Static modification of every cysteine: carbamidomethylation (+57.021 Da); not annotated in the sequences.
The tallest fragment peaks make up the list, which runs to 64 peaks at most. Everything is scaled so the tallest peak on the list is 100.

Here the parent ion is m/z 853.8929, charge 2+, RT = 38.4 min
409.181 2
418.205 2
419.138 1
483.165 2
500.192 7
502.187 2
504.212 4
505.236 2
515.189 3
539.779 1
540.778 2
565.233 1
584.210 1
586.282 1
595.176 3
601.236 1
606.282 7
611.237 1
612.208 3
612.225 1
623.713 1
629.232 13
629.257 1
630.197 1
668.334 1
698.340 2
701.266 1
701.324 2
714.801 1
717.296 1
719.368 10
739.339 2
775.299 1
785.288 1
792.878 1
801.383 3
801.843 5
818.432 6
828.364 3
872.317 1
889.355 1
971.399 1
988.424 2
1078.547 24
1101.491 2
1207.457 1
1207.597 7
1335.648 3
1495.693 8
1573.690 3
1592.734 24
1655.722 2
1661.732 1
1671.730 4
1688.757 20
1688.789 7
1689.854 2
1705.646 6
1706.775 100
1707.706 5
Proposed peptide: NPCQEPYVLTSENR
Posterior probability: 99%
Chemical formula: C71H111N21O26S
Calculated monoisotopic mass: 1705.7730 Da
Matched intensity: 71%
Bond coverage: 10 of 13
Neutral mass: 1705.771 Da
Peak labels: y3 (418.205); b4-NH3 (483.165); b4 (500.192); y4 (505.236); int. PCQE (515.189); y9 2+ (539.779); a5 (601.236); y5 (606.282); b5-NH3 (612.208); b5 (629.232); y11 2+ (668.334); y6 (719.368); y12-H2O 2+ (739.339); y7 (818.432); b7-NH3 (872.317); b7 (889.355); b8-NH3 (971.399); b8 (988.424); y9 (1078.547); b9 (1101.491); y10 (1207.597); y11 (1335.648); y12 (1495.693); y13 (1592.734); precursor (1706.775)

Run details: The digesting enzyme was trypsin. MS instrument: timsTOF Pro.